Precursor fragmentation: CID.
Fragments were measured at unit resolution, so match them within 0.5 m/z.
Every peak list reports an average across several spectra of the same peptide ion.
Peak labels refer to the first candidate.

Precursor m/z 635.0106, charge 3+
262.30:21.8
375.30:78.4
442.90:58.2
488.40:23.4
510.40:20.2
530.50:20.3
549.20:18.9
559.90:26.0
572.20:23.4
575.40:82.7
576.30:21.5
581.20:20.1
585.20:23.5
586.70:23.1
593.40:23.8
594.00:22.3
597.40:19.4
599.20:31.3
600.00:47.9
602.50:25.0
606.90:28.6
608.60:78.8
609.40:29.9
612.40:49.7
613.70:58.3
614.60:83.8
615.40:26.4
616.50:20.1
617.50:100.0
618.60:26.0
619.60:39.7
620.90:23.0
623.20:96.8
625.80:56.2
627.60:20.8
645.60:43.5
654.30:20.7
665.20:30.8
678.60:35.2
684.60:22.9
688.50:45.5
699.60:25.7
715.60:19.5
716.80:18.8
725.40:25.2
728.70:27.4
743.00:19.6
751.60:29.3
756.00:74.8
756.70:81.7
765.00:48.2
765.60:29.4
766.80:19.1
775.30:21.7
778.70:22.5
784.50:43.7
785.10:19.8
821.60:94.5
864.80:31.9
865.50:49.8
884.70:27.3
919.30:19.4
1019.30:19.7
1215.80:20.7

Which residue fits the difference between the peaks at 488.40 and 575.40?
The difference is 87.00, which corresponds to serine (S), residue mass 87.03.

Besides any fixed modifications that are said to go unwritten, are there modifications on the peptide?
No, there is none to report.

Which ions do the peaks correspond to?
mz,ion
262.30,y2 +SR
375.30,y3 +I
488.40,y4 +I
575.40,y5 +S
688.50,y6 +L
884.70,y8 +PV
442.90,y8++
572.20,y10++ +EE
645.60,y11++ +F
510.40,b9++
1215.80,b11 +PV
608.60,b11++
665.20,b12++ +L
765.00,b14++ +SI
821.60,b15++ +I
864.80,b16++ +S
597.40,b6-NH3
699.60,b13-H2O++
756.00,b14-H2O++
576.30,y5 13C

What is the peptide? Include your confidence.
LDATNVFEEPVLSIISR
Conf.: secure
Lower-ranked matches: none

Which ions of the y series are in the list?
y2, y3, y4, y5, y6, y8, y10 and y11.